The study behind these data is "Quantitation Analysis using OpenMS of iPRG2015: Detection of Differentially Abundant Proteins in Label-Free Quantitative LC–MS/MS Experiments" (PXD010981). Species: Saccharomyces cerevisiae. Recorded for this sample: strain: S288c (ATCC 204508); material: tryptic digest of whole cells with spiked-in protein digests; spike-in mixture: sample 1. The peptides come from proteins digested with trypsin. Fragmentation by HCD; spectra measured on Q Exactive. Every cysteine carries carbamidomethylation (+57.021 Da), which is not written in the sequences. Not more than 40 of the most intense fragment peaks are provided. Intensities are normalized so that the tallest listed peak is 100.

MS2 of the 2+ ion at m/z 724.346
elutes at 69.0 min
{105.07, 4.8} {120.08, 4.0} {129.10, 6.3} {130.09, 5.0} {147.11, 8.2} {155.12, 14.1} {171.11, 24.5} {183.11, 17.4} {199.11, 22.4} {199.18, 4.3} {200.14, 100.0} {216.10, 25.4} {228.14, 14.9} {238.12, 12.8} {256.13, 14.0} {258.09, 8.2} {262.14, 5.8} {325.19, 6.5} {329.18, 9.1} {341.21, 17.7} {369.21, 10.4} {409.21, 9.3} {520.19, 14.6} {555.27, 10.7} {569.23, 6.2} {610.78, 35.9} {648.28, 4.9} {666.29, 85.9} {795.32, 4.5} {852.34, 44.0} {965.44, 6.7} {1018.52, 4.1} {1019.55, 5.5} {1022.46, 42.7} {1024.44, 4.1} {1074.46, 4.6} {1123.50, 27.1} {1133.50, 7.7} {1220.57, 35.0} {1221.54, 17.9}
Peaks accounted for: 200.14 = a2, 666.29 = y5, 852.34 = y7, 1022.46 = y9, 610.78 = y11^2+, 1220.57 = y11, 1123.50 = y10, 171.11 = internal-GL, 199.11 = internal-PT, 228.14 = b2, 520.19 = internal-PCFD, 256.13 = internal-PTG, 238.12 = internal-PTG-H2O, 555.27 = internal-PTGLGE, 369.21 = internal-LPTG, 409.21 = y3, 329.18 = internal-TGLG, 147.11 = y1, 258.09 = internal-PC, 965.44 = y8, 325.19 = b3, 129.10 = y1-H2O, 569.23 = y4, 262.14 = y2, 130.09 = y1-NH3, 648.28 = y5-H2O, 120.08 = imm. F
Leading candidate: NLPTGLGEPCFDK - 99%
PTMs: only the fixed ones
Chemical formula: C63H98N16O21S
Monoisotopic mass: 1446.6813 Da
Matched intensity: 81%
Cleavages seen: 10 of 12
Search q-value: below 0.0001
Source protein: Chorismate synthase ARO2 (ARO2, P28777)
Residues: 225-237
Organism: Saccharomyces cerevisiae